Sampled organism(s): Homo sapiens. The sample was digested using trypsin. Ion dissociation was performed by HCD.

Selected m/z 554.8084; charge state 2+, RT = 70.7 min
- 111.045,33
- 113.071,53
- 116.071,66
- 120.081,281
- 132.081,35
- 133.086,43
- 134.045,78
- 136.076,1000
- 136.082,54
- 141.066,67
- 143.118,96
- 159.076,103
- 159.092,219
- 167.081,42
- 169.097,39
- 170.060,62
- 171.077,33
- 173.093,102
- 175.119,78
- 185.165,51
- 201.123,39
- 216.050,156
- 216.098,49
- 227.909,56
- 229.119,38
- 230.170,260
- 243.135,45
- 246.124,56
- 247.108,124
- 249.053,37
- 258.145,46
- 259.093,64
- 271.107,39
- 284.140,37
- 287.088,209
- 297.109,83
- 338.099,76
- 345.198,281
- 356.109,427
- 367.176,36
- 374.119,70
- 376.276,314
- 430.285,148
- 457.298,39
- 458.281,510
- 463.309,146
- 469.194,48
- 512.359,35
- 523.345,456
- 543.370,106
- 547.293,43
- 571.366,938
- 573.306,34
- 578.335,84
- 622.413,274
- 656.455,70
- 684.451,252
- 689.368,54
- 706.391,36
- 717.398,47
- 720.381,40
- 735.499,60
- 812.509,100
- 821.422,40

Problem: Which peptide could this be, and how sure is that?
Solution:
* [TMT6plex]-DILIQYD, probability 0.95

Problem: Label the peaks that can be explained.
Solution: y1+ (134.045), Y immonium (136.076), cleaved tag (230.170), y2+ (297.109), b1+ (345.198), a2+ (430.285), b2+ (458.281), a3+ (543.370), b3+ (571.366), a4+ (656.455), b4+ (684.451), b5+ (812.509)

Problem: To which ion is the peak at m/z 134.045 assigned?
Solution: m/z 134.045 represents y1+, namely the last residue (D), charge 1+.